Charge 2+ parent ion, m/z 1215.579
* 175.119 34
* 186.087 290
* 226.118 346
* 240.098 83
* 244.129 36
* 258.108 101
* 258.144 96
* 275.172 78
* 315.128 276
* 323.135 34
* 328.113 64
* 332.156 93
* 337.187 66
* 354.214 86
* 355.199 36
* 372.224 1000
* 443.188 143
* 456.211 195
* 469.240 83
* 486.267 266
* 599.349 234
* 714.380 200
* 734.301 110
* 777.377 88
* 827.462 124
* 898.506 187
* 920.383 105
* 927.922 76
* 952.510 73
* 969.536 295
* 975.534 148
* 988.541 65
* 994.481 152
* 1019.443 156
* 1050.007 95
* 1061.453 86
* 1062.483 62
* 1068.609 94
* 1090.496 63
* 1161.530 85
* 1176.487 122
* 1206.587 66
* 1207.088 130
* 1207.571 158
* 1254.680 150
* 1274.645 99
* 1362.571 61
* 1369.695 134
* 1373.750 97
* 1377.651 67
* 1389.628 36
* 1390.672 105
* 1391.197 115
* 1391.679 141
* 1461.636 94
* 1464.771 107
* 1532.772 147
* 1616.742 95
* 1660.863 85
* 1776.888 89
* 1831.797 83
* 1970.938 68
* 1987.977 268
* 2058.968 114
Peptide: NAEQPDDKYDWVAALDLNPQK
Probability: 99%
Elemental formula: C107H160N28O37 | Explained intensity: 74% | Neutral mass: 2429.143 Da | Residues the ladder does not order: N1-A2, P5-D7, Q20-K21
Peak identities: y2 at 275.172; y3 at 372.224; y4 at 486.267; y5 at 599.349; y6 at 714.380; y7 at 827.462; y8 at 898.506; y9 at 969.536; y10 at 1068.609; y11 at 1254.680; y12 at 1369.695; y13 at 1532.772; y14 at 1660.863; y17 at 1987.977; y17^2+ at 994.481; b2 at 186.087; b3 at 315.128; b4 at 443.188; b9 at 1061.453; b10 at 1176.487; b11 at 1362.571; b12 at 1461.636; b16 at 1831.797; b18 at 2058.968; y2-NH3 at 258.144; y3-H2O at 354.214; y3-NH3 at 355.199; y4-NH3 at 469.240; y9-NH3 at 952.510; y17-NH3 at 1970.938; y18-NH3^2+ at 1050.007; precursor-H2O^2+ at 1206.587; precursor-NH3^2+ at 1207.088; internal-QP at 226.118; internal-EQ-H2O at 240.098; internal-DK at 244.129; internal-EQ at 258.108; internal-PDD at 328.113; internal-PDDK at 456.211; internal-PDDKYD at 734.301

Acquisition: For digestion, trypsin was used. Acquisition was done on Q Exactive.